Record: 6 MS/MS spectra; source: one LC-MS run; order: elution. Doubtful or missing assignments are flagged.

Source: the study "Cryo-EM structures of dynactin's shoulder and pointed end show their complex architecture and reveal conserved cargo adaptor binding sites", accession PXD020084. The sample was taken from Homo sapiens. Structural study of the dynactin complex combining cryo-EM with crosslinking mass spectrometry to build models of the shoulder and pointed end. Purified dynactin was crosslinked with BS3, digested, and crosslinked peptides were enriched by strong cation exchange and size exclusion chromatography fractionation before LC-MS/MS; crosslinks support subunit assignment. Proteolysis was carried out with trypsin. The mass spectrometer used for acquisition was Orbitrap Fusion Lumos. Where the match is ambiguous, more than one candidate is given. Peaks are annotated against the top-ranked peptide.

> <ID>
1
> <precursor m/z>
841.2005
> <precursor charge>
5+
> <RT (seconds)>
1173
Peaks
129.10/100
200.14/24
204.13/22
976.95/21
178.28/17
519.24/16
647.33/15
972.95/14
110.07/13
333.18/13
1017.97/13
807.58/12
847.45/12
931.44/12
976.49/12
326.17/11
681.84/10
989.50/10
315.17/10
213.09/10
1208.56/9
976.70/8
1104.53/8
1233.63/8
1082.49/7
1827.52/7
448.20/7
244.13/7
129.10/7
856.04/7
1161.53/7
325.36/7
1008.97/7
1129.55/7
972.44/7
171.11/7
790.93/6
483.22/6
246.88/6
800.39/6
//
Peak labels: 204.13: y2 +GK | 333.18: y3 +E | 448.20: y4 +D | 519.24: y5 +A | 647.33: y6 +K | 847.45: y8 +SL | 976.49: y9 +E | 326.17: y9 3+ | 1208.56: y11 +TM | 1017.97: y19 2+ | 1082.49: y20 2+ +E | 972.44: y26 3+ | 171.11: b2 +VA | 800.39: b22 3+ | 129.10: y1-H2O | 315.17: y3-H2O | 1008.97: y19-H2O 2+ | 110.07: immonium H
ID: VAKPDLVHQEAVDKEESYESSGEHESLTMESLKADEGK
Est. probability: 90%

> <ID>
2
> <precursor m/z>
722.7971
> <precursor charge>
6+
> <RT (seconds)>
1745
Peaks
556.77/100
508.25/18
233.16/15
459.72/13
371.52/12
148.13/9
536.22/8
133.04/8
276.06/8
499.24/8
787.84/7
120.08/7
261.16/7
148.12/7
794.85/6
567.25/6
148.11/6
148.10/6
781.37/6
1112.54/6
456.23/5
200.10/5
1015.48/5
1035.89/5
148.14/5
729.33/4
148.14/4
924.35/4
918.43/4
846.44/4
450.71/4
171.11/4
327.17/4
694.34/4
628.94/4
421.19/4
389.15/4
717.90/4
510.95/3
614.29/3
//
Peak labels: 456.23: y4 | 694.34: y6 +TH | 781.37: y7 +S | 918.43: y8 +H | 459.72: y8 2+ | 1015.48: y9 +P | 508.25: y9 2+ | 1112.54: y10 +P | 556.77: y10 2+ | 371.52: y10 3+ | 614.29: y11 2+ +D | 261.16: b2 +LF | 421.19: b3 +C[Carbamidomethyl] | 536.22: b4 +D | 924.35: b7 +IC[Carbamidomethyl]D | 450.71: y8-H2O 2+ | 499.24: y9-H2O 2+ | 233.16: a2 | 200.10: internal QA | 276.06: internal C[Carbamidomethyl]D | 327.17: internal PTQ | 389.15: internal C[Carbamidomethyl]DI | 120.08: immonium F | 133.04: immonium C(cam)
ID: LFC[Carbamidomethyl]DIC[Carbamidomethyl]DC[Carbamidomethyl]FDLHDTEDC[Carbamidomethyl]PTQAQM[Oxidation]SEDPPHSTHHGSR
Est. probability: 85%

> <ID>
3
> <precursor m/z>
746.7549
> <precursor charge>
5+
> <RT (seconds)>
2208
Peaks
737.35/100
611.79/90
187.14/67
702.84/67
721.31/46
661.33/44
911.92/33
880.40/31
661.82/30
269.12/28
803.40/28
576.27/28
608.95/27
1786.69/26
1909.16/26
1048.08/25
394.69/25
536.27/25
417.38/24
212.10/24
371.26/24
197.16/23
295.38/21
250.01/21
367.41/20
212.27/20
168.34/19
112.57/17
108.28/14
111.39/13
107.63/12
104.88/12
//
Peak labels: 721.31: y12 2+ | 911.92: y16 2+ | 576.27: b10 2+ | 611.79: b11 2+ +A | 661.33: b12 2+ +V | 702.84: b13-H2O 2+ | 269.12: internal PNG
ID: MIHSM[Oxidation]VAHLDAVTSLAVDPNGIYLM[Oxidation]SGSHDC[Carbamidomethyl]SIR
Est. probability: 30%
Runners-up: M[Oxidation]IHSMVAHLDAVTSLAVDPNGIYLM[Oxidation]SGSHDC[Carbamidomethyl]SIR [25%]
Too few site-determining ions to place the modification firmly.

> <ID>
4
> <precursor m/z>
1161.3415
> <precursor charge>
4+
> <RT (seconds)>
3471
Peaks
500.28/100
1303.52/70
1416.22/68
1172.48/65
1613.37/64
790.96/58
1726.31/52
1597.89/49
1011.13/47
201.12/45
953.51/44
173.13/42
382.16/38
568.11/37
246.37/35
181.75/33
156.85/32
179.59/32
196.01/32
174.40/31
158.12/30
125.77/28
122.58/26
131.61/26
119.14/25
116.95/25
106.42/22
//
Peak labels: -
ID: none found

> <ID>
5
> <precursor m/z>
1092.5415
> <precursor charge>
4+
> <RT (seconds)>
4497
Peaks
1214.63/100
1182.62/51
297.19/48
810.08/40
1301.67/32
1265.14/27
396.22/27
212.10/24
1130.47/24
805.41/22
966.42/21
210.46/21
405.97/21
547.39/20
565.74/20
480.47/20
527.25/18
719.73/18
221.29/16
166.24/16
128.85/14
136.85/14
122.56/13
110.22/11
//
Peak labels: 1214.63: y21 2+ | 810.08: y21 3+ | 1265.14: y22 2+ +T | 1130.47: b9 | 212.10: internal PGG | 396.22: internal PGGIA
ID: LLDQC[Carbamidomethyl]ENQELEAPGGIATPPVYGQLLALYLLHNDM[Oxidation]NNAR
Est. probability: 60%

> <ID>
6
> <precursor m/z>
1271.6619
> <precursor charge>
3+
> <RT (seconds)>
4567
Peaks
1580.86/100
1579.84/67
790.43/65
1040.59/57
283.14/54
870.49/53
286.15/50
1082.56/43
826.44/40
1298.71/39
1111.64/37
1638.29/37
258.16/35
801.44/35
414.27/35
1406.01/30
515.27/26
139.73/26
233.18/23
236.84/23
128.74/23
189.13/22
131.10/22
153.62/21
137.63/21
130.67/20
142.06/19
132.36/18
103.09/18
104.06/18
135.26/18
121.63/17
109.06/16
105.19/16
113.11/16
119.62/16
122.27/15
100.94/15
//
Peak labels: 414.27: y4 | 870.49: y8 | 1040.59: y10 +GI | 1111.64: y11 +A | 1579.84: y15 | 790.43: y15 2+ | 286.15: b2 +VW | 1082.56: b10-NH3 | 258.16: a2 | 283.14: internal PGQ
ID: VWVNGNKPGFIQFLGETQFAPGQWAGIVLDEPIGK
Est. probability: 60%